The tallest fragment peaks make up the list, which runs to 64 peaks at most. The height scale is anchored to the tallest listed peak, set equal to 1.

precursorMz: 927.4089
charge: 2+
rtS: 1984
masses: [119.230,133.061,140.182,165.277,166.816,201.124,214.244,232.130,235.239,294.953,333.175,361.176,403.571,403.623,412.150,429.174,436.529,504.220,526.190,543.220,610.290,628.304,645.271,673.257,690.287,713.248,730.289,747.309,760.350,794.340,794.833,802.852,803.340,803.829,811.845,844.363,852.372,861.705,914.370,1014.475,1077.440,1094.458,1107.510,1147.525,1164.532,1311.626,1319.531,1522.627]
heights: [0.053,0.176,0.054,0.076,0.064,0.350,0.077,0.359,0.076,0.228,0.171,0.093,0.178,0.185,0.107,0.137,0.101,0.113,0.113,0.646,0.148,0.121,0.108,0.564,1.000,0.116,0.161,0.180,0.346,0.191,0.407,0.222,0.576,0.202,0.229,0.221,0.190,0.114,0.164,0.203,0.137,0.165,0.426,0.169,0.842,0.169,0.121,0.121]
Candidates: {"DANQNFGPSYNQGQTVN": "very high, 99%"}
Precursor error: +3.0 ppm
Bonds covered: 9 of 16
Source protein: Rho GTPase-activating protein 12 (ARHGAP12, Q8IWW6)
Position in protein: 131-147
Species: Homo sapiens
Neutral mass: 1852.803 Da
Order not shown by the fragments: D1-Q4, S9-Y10, N11-Q14
Peak labels: 133.06 y1+, 201.12 int TV, 232.13 y2+, 333.18 y3+, 412.15 b4-NH3+, 429.17 b4+, 504.22 int NQNF, 526.19 b5-NH3+, 543.22 b5+, 628.30 y6-H2O+, 673.26 b6-NH3+, 690.29 b6+, 730.29 b7-NH3+, 747.31 b7+, 844.36 b8+, 914.37 b9-NH3+, 1077.44 b10-NH3+, 1094.46 b10+, 1107.51 y10+, 1164.53 y11+, 1319.53 b12-NH3+

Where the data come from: The sample was sourced from Homo sapiens. The experiment used HCD for fragmentation.